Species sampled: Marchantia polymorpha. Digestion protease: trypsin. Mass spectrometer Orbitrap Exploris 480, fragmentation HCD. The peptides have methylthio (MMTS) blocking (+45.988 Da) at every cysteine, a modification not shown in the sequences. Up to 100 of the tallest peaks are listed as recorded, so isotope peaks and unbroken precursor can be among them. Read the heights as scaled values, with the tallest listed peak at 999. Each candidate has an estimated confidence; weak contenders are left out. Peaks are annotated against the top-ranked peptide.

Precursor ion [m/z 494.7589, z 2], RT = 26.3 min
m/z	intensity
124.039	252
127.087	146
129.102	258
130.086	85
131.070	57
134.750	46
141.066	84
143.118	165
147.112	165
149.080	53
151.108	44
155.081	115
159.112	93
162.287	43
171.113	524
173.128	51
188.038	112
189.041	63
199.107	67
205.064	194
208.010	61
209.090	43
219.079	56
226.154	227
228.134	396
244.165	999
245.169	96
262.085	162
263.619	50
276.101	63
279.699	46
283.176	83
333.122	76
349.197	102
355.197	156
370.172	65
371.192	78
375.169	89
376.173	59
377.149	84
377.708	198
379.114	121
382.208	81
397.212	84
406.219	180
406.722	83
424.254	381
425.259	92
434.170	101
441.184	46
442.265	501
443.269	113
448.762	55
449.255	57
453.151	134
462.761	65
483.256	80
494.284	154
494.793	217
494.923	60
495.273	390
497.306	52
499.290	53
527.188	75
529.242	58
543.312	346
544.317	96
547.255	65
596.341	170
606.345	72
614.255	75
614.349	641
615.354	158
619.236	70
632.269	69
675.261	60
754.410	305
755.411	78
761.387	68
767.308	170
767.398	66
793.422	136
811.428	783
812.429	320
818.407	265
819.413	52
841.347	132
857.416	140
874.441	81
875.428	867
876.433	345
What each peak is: y1-18 (129.102); y1-17 (130.086); a2 (143.118); y1 (147.112); b2 (171.113); internal TP (199.107); internal GM(+15.99) (205.064); internal M(+15.99)A (219.079); y2-18 (226.154); b3 (228.134); y2 (244.165); y2 M+1 (245.169); internal GGM(+15.99) (262.085); internal GM(+15.99)A (276.101); internal GGM(+15.99)A (333.122); internal ATPT (371.192); b4 (375.169); internal GM(+15.99)AT (377.149); b5-64 (382.208); y4-18 (424.254); y4-18 M+1 (425.259); y4 (442.265); y4 M+1 (443.269); precursor-64(2+) (462.761); b6-64 (483.256); b6-18 (529.242); y5 (543.312); y5 M+1 (544.317); b6 (547.255); y6-18 (596.341); y6 (614.349); y6 M+1 (615.354); y8-64 (754.410); y8-64 M+1 (755.411); y7 (761.387); y9-64 (811.428); y9-64 M+1 (812.429); y8 (818.407); y8 M+1 (819.413); y9-18 (857.416); y9 (875.428); y9 M+1 (876.433)
Possible sequences: {"LGGM(+15.99)ATPTPK": "99%"}
Modified residues: oxidation on M4
Formula: C42H73N11O14S
Bonds covered: 8 of 9
Observed mass: 987.503 Da
Order taken from the database: P7-T8